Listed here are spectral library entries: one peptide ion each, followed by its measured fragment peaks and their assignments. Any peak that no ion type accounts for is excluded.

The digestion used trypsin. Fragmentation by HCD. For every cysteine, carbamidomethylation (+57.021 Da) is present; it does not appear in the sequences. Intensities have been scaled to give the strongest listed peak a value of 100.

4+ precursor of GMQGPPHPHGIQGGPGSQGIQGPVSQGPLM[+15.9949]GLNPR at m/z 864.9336
101.072 20 immonium Q
127.087 15 internal GP-CO
155.082 30 internal GP
161.075 10 a2+
169.134 35 internal PV-CO
175.119 18 y1+
197.129 10 internal PV
216.098 17 internal SQ
254.150 15 internal GPV
272.172 80 y2+
273.119 9 internal GSQ
284.160 10 internal PVS
317.127 11 b3+
374.150 9 b4+
386.215 37 y3+
457.251 30 y8++
469.240 10 internal PVSQG
485.761 22 y9++
499.299 10 y4+
556.322 64 y5+
639.359 18 y6-CH4SO+
676.319 9 b14++
677.320 9 a7+
691.366 16 y13++
703.356 37 y6+
705.308 14 b7+
849.494 35 y8-CH4SO+
860.904 26 b18++
880.908 9 b19-NH3++
881.415 11 b19-NH3++ 13C
889.415 46 b19++
906.518 49 y9-CH4SO+
913.495 53 y8+
937.451 12 b20-NH3++
939.426 9 b9+
945.954 31 b20++
970.516 100 y9+
1001.476 11 b21-NH3++
1009.986 34 b21++
1029.988 13 b22-NH3++
1038.496 32 b22++
1081.544 11 y10-NH3+
1098.571 24 y10+
1121.610 31 y11-CH4SO+
1136.555 10 b24++
1185.605 34 y11+
1237.590 13 b12+
1351.633 14 b14+
1374.744 10 y14-CH4SO+
1381.725 16 y13+
1438.756 17 y14+
Probability: 0.99

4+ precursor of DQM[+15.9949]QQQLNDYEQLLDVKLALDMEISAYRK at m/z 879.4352
101.072 25 immonium Q
129.103 68 y1-H2O+
136.076 88 immonium Y
200.140 12 internal LN-CO
214.155 16 internal QL-CO
227.066 17 b2-NH3+
228.134 16 internal LN
230.077 17 internal ND
240.098 35 internal EQ-H2O
242.150 16 internal QL
244.093 85 b2+
257.125 20 internal QQ
258.109 15 internal EQ
276.102 43 internal QM[+15.9949]
293.113 15 internal YE
327.130 17 b3-CH4SO+
342.202 13 internal LLD
373.118 14 b3-H2O+
391.128 56 b3+
404.161 21 internal QM[+15.9949]Q
466.276 16 y3+
519.187 33 b4+
537.313 27 y4+
624.347 100 y5+
647.247 26 b5+
737.432 62 y6+
758.275 12 b6-NH3+
775.300 27 b6+
818.958 25 y14++
866.475 37 y7+
876.481 25 y15++
888.387 16 b7+
933.015 32 y16++
989.558 21 y17++
990.059 28 y17++ 13C
997.513 48 y8+
1045.072 19 y18-NH3++
1053.579 13 y18++
1054.085 23 y18++ 13C
1112.539 46 y9+
1118.110 27 y19++
1199.640 12 y20++
1225.628 36 y10+
1296.660 51 y11+
1314.170 14 y22++
1409.749 27 y12+
1537.839 16 y13+
Probability: 0.99

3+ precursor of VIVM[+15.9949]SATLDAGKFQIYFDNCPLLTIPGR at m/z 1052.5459
120.081 10 immonium F
136.076 10 immonium Y
155.082 2 internal PG
175.119 20 y1+
183.149 6 internal PL-CO
185.165 26 a2+
186.124 2 internal GK
211.144 3 internal PL
213.160 25 b2+
232.141 3 y2+
235.075 3 internal M[+15.9949]S
247.111 10 internal VM[+15.9949]
276.135 3 internal FQ
312.168 6 y3-NH3+
312.228 11 b3+
324.229 2 internal PLL
329.194 100 y3+
334.142 2 internal VM[+15.9949]S
360.195 7 internal IVM[+15.9949]
442.278 19 y4+
459.263 3 b4+
528.283 2 b5-H2O+
543.326 27 y5+
617.330 2 b6+
656.411 13 y6+
700.372 4 b7-H2O+
866.545 44 y8+
1026.577 7 y9+
1140.618 9 y10+
1255.648 16 y11+
1402.714 10 y12+
1565.779 14 y13+
1678.868 3 y14+
1953.983 2 y16+
Probability: 0.99

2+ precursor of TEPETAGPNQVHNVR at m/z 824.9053
175.120 22 y1+
199.108 20 internal EP-CO
203.103 28 a2+
227.103 43 internal EP
231.098 18 b2+
274.187 5 y2+
310.140 14 b3-H2O+
328.151 34 b3+
388.231 19 y3+
399.187 7 internal PETA
510.769 5 y9++
525.291 30 y4+
546.290 5 y10++
596.812 15 y11++
611.267 5 b6-H2O+
624.357 16 y5+
701.347 6 y13-NH3++
709.860 53 y13++
963.514 43 y8+
1020.536 100 y9+
1091.570 46 y10+
1192.619 46 y11+
1418.716 19 y13+
Probability: 0.99

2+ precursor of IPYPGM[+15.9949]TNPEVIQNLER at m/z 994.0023
136.076 29 immonium Y
155.082 3 internal PG
175.119 16 y1+
183.150 32 a2+
211.145 51 b2+
233.129 16 internal PY-CO
261.124 13 internal PY
302.118 15 internal PGM[+15.9949]
304.162 5 y2+
356.197 6 b3-H2O+
374.208 20 b3+
403.165 7 internal PGM[+15.9949]T
415.199 3 internal PYPG
417.245 7 y3+
517.208 17 internal PGM[+15.9949]TN
531.291 11 y4+
659.349 23 y5+
675.319 2 b6+
772.432 29 y6+
775.403 30 y14-CH4SO++
807.403 33 y14++
807.904 36 y14++ 13C
826.412 3 b8-CH4SO+
871.500 17 y7+
890.414 3 b8+
905.458 3 y16-CH4SO++
937.457 7 y16++
962.003 17 prec-CH4SO++
984.999 2 prec-H2O++
1000.538 4 y8+
1080.572 2 y9-NH3+
1097.596 100 y9+
1211.639 28 y10+
1312.687 22 y11+
1395.719 2 y12-CH4SO+
1452.741 6 y13-CH4SO+
1516.737 5 y13+
1517.745 5 y13+ 13C
1549.798 27 y14-CH4SO+
1613.807 19 y14+
1712.858 9 y15-CH4SO+
1776.860 6 y15+
Probability: 0.99